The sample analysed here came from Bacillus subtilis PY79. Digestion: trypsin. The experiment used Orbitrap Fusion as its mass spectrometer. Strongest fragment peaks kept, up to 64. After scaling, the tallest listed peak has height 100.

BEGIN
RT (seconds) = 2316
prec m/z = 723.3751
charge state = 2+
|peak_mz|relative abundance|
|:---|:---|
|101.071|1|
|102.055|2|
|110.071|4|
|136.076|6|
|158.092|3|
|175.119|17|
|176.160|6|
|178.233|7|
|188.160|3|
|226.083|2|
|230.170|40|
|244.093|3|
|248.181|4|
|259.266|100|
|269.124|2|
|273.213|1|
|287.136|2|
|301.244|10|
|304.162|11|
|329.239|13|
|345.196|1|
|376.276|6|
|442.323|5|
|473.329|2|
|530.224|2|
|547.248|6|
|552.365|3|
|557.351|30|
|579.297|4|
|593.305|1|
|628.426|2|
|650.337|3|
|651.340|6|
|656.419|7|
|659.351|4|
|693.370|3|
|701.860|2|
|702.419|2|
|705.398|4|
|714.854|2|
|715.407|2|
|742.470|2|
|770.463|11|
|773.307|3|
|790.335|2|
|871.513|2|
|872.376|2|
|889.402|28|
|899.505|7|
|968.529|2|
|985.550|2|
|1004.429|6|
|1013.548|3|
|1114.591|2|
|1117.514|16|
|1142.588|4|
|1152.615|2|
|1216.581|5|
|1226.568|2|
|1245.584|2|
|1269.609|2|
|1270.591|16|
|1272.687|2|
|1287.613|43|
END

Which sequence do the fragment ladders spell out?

Neutral mass 1444.736 Da (precursor m/z 723.3751, 2+).

Reading the y ions from the C-terminus, with water plus a proton (19.018) as the start:
y1 175.119: +156.101 = R
y2 304.162: +129.043 = E
y4 547.248: +243.086 = a gap (could be D + Q, or E + N, or G + W, in either order)
y6 790.335: +243.087 = a gap (could be D + Q, or E + N, or G + W, in either order)
y7 889.402: +99.067 = V
y8 1004.429: +115.027 = D
y9 1117.514: +113.085 = L/I
From: last y ion; to: whole peptide (MH+); difference: 328.23 = V with the terminal +229.16

b-ion ladder, read starting at the N-terminus, from a single proton (1.007):
b1 329.239: +328.232 = V with the terminal +229.16
b2 442.323: +113.084 = L/I
b3 557.351: +115.028 = D
b4 656.419: +99.068 = V
b5 770.463: +114.044 = N
b6 899.505: +129.042 = E
b7 1013.548: +114.043 = N
b8 1142.588: +129.040 = E
Remainder from the last b ion to MH+ minus water: 285.14 = a gap (could be E + R, or V + W, in either order)

Answer: the peptide is (tmt)-VLDVNENEER, with calculated mass 1444.736 Da. Telling L from I takes more than these masses.

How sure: 0.99
Marked peaks: 230.170: intact tag; 557.351: b3; 889.402: y7; 175.119: y1; 1117.514: y9; 329.239: b1; 304.162: y2; 770.463: b5; 301.244: a1; 656.419: b4; 899.505: b6; 547.248: y4; 1004.429: y8; 442.323: b2; 1142.588: b8; 1013.548: b7; 158.092: y1-NH3; 773.307: y6-NH3; 790.335: y6; 871.513: a6; 530.224: y4-NH3; 287.136: y2-NH3; 628.426: a4; 872.376: y7-NH3; 985.550: a7; 1114.591: a8; 102.055: Imm-E; 742.470: a5